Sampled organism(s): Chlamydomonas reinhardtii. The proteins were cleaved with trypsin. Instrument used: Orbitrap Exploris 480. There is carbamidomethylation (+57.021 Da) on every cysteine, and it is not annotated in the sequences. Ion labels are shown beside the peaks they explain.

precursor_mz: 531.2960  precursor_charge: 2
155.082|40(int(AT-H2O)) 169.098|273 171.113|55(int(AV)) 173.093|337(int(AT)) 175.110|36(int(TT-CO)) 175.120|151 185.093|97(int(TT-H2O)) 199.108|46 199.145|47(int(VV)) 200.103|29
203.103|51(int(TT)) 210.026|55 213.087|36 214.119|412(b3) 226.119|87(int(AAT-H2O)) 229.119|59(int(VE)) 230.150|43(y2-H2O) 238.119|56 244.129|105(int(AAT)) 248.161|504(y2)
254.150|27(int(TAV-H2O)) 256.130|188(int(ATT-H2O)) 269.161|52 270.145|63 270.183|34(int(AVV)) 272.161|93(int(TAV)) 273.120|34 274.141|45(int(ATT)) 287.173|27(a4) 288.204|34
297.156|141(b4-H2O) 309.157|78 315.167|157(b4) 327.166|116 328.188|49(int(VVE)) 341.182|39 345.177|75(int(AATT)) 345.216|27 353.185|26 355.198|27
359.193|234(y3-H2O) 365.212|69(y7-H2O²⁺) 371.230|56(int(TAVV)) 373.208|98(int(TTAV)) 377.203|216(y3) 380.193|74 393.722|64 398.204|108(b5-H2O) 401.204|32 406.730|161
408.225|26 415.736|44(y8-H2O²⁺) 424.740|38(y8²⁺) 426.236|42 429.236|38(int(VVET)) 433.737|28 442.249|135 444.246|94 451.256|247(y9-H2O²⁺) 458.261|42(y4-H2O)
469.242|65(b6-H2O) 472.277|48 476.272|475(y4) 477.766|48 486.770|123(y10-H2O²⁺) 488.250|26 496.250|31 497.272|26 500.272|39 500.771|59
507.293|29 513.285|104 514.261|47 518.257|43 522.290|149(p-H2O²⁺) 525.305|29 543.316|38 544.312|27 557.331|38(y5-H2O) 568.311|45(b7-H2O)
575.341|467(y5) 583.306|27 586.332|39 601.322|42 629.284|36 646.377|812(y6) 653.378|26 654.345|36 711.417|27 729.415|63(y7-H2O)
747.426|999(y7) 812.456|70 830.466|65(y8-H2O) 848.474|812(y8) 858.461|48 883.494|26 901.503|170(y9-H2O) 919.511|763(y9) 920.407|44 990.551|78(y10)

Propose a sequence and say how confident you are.
AAATTAVVETK [near certain]